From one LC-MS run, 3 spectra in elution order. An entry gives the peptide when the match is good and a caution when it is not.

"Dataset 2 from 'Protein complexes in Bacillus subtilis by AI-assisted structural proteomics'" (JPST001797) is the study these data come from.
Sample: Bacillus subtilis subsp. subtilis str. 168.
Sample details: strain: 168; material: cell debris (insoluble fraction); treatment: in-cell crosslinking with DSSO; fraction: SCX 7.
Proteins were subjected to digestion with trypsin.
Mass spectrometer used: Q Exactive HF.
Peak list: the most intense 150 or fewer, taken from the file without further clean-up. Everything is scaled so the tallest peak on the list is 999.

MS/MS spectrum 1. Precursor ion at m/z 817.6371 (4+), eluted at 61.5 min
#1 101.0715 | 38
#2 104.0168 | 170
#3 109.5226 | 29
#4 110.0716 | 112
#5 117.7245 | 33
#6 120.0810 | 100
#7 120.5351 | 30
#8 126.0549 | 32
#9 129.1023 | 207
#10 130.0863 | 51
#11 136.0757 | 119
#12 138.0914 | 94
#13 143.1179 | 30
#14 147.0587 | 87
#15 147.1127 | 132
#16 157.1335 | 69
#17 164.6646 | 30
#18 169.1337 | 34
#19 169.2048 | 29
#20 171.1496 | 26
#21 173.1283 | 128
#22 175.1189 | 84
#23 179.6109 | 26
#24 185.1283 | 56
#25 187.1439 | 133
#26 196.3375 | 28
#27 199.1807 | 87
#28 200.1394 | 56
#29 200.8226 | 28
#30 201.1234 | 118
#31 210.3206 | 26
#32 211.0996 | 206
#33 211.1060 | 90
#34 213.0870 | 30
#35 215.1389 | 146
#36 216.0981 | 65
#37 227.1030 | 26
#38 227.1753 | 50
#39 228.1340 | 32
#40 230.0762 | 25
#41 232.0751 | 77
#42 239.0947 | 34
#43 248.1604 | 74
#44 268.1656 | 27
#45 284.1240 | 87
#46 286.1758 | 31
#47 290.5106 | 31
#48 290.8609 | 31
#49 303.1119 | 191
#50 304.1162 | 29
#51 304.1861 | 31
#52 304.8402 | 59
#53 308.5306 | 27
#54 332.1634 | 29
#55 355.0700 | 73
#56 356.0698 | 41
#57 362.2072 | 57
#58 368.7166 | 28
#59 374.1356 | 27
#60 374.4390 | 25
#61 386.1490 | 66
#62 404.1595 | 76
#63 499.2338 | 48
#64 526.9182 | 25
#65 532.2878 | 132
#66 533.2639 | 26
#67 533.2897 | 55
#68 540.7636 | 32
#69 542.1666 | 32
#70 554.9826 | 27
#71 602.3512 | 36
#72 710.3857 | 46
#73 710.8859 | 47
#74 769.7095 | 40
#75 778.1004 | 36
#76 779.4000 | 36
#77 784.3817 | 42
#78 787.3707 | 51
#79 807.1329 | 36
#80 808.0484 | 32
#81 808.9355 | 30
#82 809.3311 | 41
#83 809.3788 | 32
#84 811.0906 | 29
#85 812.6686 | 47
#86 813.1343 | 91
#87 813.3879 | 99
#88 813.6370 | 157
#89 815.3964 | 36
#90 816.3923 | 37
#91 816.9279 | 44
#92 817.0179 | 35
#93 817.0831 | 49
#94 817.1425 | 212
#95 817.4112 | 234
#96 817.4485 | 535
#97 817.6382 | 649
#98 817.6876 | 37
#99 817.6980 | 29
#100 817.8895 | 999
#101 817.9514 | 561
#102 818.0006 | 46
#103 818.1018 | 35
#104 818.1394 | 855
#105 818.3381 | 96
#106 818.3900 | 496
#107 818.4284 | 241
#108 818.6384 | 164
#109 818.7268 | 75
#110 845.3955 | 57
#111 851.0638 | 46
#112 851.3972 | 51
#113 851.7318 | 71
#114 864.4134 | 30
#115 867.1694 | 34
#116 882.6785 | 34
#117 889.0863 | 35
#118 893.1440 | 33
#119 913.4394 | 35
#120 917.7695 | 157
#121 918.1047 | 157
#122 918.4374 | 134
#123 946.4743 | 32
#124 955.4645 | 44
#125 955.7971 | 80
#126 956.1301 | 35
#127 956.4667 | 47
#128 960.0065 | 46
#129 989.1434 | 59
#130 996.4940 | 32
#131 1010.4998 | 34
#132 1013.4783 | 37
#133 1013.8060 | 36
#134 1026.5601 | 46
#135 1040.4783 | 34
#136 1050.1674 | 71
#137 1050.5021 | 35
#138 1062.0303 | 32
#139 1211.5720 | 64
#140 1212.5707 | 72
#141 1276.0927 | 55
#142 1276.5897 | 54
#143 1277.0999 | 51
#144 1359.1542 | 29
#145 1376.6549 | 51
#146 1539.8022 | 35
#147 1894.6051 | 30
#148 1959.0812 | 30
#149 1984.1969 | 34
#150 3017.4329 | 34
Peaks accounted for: 147.1127 = y1 +K; 248.1604 = y2 +T; 1539.8022 = y13; 1010.4998 = y17 2+; 769.7095 = y20 3+ +GET; 1211.5720 = y21 2+ +D; 808.0484 = y21 3+; 1276.0927 = y22 2+ +E; 851.0638 = y22 3+; 917.7695 = y24 3+ +SI; 955.4645 = y25 3+ +I; 989.1434 = y26 3+ +T; 232.0751 = b2 +C[+71.0371]G; 303.1119 = b3 +A; 404.1595 = b4 +T; 129.1023 = y1-H2O; 130.0863 = y1-NH3; 815.3964 = y7-H2O; 533.2639 = y9-H2O 2+; 386.1490 = b4-H2O; 499.2338 = b5-H2O; 147.0587 = a1; 813.1343 = precursor-H2O 4+; 813.3879 = precursor-NH3 4+; 817.6382 = precursor 4+; 268.1656 = internal ATI-H2O; 286.1758 = internal ATI; 110.0716 = H immonium; 304.1162 = b3 13C; 813.6370 = precursor-NH3 4+ 13C; 816.3923 = y7-H2O 13C; 817.8895 = precursor 4+ 13C; 851.3972 = y22 3+ 13C; 851.7318 = y22 3+ 13C2; 918.1047 = y24 3+ 13C; 918.4374 = y24 3+ 13C2; 955.7971 = y25 3+ 13C; 956.1301 = y25 3+ 13C2; 956.4667 = y25 3+ 13C3; 1276.5897 = y22 2+ 13C; 1277.0999 = y22 2+ 13C2
Peptide candidates: {"C[+71.0371]GATISIEDGETDEHVTIIEHLNNEDITK": 0.90}
Source protein: DNA mismatch repair protein MutS (mutS, P49849)

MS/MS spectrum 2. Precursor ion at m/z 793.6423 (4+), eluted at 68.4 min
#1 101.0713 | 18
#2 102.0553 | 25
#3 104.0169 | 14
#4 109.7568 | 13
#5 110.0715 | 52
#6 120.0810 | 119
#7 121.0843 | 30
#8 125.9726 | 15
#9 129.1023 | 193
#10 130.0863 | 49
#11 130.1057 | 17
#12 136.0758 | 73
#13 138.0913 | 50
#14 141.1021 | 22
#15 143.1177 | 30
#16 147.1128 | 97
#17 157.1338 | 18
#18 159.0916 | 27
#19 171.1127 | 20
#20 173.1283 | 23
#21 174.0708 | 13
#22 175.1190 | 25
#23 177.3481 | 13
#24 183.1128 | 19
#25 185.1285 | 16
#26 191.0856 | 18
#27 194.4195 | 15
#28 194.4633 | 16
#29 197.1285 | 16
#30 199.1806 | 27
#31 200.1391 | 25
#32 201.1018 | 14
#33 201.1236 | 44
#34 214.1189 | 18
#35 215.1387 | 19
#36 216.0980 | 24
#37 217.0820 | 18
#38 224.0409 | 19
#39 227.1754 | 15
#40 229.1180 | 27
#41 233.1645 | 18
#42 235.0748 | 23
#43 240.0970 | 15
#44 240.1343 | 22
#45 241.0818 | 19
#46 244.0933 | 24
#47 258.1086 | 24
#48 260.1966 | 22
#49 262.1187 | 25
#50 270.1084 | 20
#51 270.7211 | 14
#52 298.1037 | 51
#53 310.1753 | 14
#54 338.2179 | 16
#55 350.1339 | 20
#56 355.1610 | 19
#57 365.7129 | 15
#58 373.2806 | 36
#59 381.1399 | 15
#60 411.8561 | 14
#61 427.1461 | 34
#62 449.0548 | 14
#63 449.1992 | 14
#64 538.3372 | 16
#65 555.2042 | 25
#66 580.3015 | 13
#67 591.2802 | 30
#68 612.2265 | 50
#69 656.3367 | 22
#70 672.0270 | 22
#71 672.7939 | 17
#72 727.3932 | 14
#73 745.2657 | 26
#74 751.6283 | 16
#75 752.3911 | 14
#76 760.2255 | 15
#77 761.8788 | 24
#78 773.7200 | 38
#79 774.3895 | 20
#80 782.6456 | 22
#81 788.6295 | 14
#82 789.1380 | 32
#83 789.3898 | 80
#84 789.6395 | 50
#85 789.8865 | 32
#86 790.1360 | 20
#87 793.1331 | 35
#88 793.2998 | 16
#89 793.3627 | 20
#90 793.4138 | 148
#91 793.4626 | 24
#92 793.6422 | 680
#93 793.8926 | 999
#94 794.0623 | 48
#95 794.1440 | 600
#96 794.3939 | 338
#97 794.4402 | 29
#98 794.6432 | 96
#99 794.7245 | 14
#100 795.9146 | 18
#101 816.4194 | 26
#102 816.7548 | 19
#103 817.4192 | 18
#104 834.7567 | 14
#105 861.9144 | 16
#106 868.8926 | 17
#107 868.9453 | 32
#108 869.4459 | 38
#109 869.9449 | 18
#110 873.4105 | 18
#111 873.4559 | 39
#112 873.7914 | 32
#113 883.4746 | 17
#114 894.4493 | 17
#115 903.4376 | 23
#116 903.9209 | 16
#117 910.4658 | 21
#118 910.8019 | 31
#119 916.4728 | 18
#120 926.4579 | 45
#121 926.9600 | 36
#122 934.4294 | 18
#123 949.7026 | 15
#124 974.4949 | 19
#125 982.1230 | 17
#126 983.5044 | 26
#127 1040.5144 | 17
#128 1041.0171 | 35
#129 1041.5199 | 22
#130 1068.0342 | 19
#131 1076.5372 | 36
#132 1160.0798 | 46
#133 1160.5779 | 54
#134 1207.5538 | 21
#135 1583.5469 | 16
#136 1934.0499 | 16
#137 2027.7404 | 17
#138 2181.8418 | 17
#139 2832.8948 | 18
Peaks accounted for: 147.1128 = y1 +K; 260.1966 = y2 +L; 373.2806 = y3 +L; 868.9453 = y14 2+; 926.4579 = y15 2+ +D; 1040.5144 = y17 2+ +DL; 1160.0798 = y20 2+ +PAA; 773.7200 = y20 3+; 816.4194 = y21 3+ +K; 751.6283 = y26 4+; 298.1037 = b3 +[-17.0265]-QGE; 427.1461 = b4 +E; 555.2042 = b5 +Q; 612.2265 = b6 +G; 1207.5538 = b12; 903.9209 = b17 2+; 129.1023 = y1-H2O; 130.0863 = y1-NH3; 974.4949 = y16-NH3 2+; 270.1084 = a3; 789.1380 = precursor-H2O 4+; 789.3898 = precursor-NH3 4+; 793.6422 = precursor 4+; 240.1343 = internal PAA; 258.1086 = internal AAD; 350.1339 = internal DFS; 355.1610 = internal PAAD; 101.0713 = Q immonium; 102.0553 = E immonium; 110.0715 = H immonium; 120.0810 = F immonium; 136.0758 = Y immonium; 121.0843 = F immonium 13C; 130.1057 = y1-H2O 13C; 789.6395 = precursor-NH3 4+ 13C; 789.8865 = precursor-NH3 4+ 13C2; 790.1360 = precursor-NH3 4+ 13C3; 793.8926 = precursor 4+ 13C; 794.1440 = precursor 4+ 13C2; 794.3939 = precursor 4+ 13C3; 816.7548 = y21 3+ 13C; 869.4459 = y14 2+ 13C; 869.9449 = y14 2+ 13C2; 926.9600 = y15 2+ 13C; 1041.0171 = y17 2+ 13C; 1041.5199 = y17 2+ 13C2; 1160.5779 = y20 2+ 13C
Peptide candidates: {"[-17.0265]-QGEEQGLKPAADLDFSHIQSEKEYDLLK": 0.99}
Mods: cyclisation to pyroglutamate on the N-terminus
Source protein: Arginine--tRNA ligase (argS, P46906)

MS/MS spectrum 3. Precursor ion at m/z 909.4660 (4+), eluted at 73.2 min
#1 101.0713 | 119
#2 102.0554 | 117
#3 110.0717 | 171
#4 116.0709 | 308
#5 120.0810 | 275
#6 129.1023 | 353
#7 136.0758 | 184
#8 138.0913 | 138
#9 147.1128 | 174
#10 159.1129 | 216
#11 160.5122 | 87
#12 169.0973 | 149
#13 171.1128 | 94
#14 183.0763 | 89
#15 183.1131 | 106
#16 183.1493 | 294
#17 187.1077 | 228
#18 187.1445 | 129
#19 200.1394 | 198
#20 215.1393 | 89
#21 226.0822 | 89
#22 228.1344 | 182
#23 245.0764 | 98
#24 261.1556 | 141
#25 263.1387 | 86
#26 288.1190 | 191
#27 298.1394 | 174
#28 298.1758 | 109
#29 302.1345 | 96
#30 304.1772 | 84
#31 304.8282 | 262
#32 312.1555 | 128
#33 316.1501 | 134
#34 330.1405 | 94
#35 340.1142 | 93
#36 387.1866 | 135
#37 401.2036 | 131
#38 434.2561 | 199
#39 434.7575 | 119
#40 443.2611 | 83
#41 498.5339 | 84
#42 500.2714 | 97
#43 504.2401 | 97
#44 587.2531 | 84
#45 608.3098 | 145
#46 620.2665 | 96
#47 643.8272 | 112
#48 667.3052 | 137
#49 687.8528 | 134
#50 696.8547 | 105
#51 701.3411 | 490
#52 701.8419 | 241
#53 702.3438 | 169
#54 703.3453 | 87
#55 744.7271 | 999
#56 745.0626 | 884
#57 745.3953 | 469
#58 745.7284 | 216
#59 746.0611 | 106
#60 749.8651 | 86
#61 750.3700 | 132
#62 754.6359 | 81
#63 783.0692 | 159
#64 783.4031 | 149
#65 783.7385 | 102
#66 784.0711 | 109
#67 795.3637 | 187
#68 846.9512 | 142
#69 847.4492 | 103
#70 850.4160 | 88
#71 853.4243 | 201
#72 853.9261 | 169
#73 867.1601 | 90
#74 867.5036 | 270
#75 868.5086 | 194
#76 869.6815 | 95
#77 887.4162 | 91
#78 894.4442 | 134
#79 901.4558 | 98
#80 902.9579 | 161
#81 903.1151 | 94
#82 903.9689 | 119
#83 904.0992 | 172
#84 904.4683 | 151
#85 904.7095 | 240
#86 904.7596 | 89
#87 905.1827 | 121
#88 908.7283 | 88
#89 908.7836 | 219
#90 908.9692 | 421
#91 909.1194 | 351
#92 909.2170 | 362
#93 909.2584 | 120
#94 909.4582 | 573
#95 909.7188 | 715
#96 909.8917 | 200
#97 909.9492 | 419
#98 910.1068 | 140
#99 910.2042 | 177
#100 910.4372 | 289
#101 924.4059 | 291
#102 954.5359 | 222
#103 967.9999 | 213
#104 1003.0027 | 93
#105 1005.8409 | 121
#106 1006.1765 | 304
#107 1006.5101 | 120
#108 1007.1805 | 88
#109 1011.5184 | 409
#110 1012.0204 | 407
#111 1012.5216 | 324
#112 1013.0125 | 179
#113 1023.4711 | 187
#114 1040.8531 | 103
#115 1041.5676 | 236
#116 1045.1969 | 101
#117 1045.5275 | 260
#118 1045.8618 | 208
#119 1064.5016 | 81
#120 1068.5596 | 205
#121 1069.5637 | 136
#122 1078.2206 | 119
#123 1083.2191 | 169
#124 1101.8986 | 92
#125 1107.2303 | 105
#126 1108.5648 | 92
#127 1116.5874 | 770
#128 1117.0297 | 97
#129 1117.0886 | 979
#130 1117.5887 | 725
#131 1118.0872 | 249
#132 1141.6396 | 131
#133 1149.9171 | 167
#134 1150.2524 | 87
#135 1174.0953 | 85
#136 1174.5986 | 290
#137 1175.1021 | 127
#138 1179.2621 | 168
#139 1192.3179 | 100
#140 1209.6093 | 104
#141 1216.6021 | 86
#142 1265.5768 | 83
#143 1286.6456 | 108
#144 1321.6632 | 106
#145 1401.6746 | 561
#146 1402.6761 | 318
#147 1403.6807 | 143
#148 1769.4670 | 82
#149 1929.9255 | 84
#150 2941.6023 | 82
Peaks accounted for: nothing assigned
Peptide candidates: no reliable match